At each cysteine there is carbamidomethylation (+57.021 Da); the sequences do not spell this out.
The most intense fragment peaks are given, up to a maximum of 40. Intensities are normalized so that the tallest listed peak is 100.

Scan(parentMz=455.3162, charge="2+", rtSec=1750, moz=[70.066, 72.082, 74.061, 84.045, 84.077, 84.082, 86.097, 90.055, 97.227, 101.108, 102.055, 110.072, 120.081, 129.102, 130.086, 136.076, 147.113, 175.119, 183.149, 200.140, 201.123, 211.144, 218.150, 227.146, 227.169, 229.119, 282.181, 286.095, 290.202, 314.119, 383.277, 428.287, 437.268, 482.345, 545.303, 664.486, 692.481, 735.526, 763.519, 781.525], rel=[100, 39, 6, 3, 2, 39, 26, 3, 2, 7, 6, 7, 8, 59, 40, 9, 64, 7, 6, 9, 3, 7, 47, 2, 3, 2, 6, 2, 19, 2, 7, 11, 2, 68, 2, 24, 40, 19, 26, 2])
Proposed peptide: RLLVPLAK (secure)
Mods: none
Chemical formula: C43H80N12O9
Calculated mass: 908.6171 Da
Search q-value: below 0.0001
Observed mass: 908.618 Da
Residues whose order the peaks leave open: R1-L3
Fragment matches:
| m/z | ion |
|---|---|
| 70.066 | Imm-P |
| 482.345 | b4+ |
| 147.113 | y1+ |
| 129.102 | y1-H2O+ |
| 218.150 | y2+ |
| 130.086 | y1-NH3+ |
| 692.481 | b6+ |
| 84.082 | Imm-K-NH3 |
| 72.082 | Imm-V |
| 763.519 | b7+ |
| 86.097 | Imm-L/I |
| 664.486 | a6+ |
| 735.526 | a7+ |
| 290.202 | b5++ |
| 428.287 | y4+ |
| 200.140 | y2-H2O+ |
| 211.144 | PL internal |
| 101.108 | Imm-K |
| 383.277 | b3+ |
| 183.149 | PL-CO internal |
| 282.181 | PLA internal |
| 201.123 | y2-NH3+ |

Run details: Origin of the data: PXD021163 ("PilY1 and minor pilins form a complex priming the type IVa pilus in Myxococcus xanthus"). Species of origin: Myxococcus xanthus DK 1622. Conditions of this sample: strain: DK1622 derivative. The digestion used trypsin. Recorded on Q Exactive.